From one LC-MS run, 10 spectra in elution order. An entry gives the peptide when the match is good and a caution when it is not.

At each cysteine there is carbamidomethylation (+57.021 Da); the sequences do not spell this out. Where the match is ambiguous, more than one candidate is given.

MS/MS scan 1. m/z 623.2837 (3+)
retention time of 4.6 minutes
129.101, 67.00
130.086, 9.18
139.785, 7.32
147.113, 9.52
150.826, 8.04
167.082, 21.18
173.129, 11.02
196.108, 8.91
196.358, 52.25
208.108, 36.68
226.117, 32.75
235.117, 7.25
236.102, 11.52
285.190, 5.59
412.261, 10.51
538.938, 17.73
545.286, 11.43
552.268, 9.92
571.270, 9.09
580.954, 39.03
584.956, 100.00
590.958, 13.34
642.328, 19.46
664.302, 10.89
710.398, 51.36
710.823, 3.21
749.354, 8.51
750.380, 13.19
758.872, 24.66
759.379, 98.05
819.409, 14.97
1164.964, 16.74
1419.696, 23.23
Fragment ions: nothing assigned
Match: no reliable match

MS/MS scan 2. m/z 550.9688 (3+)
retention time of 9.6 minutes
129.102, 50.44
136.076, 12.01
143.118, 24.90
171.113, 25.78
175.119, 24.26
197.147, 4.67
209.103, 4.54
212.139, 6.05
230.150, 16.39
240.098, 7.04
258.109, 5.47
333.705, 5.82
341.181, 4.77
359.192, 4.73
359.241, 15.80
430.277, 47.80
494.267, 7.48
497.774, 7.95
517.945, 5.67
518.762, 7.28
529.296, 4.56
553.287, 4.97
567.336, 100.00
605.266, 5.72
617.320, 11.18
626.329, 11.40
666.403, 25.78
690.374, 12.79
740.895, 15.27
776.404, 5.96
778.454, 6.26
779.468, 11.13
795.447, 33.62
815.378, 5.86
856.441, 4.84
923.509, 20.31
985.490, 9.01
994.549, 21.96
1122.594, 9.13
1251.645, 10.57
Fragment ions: nothing assigned
Match: no peptide assigned

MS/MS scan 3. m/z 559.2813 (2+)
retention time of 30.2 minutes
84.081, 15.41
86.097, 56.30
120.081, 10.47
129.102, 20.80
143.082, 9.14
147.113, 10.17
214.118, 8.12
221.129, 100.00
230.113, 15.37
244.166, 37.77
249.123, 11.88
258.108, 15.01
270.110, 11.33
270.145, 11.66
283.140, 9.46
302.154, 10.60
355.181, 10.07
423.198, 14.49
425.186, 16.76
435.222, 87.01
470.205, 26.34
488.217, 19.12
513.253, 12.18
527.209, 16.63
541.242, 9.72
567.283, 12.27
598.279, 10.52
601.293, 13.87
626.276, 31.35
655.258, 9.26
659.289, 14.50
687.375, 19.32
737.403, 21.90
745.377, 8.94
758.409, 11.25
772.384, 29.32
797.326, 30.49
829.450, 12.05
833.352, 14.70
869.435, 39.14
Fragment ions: nothing assigned
Match: none found

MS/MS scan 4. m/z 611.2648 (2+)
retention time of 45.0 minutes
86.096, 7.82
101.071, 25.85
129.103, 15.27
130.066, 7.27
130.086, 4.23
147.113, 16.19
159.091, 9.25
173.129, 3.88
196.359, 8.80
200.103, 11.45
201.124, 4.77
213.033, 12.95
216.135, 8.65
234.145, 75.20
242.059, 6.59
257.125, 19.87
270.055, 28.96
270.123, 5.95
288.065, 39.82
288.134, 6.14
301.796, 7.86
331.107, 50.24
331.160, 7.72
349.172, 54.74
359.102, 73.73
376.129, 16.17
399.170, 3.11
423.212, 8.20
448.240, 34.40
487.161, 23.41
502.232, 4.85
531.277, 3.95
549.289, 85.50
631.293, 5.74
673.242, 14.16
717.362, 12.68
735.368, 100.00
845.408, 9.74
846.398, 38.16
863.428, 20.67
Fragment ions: nothing assigned
Match: unassigned

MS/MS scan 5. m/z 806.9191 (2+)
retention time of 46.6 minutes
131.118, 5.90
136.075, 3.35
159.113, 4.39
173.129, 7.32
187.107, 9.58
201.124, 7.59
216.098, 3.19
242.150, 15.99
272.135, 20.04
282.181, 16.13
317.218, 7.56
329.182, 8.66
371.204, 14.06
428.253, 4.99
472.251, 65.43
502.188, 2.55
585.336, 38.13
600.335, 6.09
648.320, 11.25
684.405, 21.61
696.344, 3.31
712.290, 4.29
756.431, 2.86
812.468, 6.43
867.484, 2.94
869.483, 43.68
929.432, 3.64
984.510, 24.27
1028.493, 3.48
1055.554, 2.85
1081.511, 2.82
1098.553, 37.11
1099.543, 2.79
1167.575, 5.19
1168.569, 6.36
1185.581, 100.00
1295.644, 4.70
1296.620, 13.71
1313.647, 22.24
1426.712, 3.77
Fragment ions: nothing assigned
Match: no peptide assigned

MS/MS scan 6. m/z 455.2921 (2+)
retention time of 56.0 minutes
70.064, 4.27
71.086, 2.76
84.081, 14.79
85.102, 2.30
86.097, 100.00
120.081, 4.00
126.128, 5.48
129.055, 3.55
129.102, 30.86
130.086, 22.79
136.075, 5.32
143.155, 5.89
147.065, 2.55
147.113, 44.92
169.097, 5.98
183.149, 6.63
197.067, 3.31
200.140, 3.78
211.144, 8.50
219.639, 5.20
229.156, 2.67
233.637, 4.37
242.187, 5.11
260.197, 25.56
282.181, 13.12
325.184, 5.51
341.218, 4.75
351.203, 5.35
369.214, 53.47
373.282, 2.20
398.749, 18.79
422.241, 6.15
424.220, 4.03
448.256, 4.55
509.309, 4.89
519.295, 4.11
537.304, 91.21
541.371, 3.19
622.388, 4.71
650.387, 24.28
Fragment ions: nothing assigned
Match: none found

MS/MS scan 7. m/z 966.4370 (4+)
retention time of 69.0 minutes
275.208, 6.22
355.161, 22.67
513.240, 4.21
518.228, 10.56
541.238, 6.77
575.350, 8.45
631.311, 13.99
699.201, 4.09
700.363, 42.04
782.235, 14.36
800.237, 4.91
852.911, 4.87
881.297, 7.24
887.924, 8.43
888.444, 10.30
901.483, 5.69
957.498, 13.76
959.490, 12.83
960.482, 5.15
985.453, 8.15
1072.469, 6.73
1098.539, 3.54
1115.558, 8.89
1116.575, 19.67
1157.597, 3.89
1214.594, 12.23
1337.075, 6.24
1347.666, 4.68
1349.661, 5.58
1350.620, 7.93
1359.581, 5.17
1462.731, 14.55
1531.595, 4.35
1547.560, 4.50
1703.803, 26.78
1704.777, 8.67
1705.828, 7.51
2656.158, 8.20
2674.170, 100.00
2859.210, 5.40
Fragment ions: nothing assigned
Match: not identified

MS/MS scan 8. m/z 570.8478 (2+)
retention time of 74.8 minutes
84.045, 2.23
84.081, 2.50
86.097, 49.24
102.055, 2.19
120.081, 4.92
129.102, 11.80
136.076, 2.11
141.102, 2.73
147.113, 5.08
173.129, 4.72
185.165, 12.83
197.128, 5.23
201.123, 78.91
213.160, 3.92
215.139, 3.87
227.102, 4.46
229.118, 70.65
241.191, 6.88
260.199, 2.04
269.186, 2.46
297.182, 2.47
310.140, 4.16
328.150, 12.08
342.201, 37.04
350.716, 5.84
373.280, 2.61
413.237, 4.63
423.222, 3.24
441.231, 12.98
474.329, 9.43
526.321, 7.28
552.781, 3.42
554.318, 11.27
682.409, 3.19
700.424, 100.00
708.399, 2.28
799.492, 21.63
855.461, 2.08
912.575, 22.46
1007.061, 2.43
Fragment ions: nothing assigned
Match: none found

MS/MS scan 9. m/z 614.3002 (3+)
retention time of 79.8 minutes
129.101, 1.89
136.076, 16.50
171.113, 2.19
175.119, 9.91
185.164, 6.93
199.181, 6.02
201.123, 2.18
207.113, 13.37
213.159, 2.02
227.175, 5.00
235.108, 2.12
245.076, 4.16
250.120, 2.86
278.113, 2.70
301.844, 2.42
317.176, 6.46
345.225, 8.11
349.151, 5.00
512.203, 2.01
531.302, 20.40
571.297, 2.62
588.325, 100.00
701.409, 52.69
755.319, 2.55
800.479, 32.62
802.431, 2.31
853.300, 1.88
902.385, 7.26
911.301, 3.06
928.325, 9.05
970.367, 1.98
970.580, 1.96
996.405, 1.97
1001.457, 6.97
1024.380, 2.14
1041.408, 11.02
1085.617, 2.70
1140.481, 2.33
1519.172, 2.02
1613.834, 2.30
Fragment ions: nothing assigned
Match: unassigned

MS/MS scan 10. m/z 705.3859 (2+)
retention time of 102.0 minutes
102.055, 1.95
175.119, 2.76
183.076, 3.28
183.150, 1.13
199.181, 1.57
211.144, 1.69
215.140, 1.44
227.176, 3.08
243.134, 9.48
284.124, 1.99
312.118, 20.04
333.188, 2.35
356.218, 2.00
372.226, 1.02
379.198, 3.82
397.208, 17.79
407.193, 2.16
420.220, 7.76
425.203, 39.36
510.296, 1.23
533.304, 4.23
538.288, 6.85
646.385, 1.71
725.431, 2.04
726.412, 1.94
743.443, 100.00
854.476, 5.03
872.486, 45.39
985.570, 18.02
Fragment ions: nothing assigned
Match: no reliable match

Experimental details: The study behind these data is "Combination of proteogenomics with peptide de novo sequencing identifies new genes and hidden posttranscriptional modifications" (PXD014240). The analysed material came from Sordaria macrospora. Recorded for this sample: strain: R19027 (wild type); genotype: wild type; genome: PRJNA391581; material: mycelium; time: 7 days; medium: BMM liquid medium; method: trypsin digestion, pH 8. Proteins were digested with trypsin.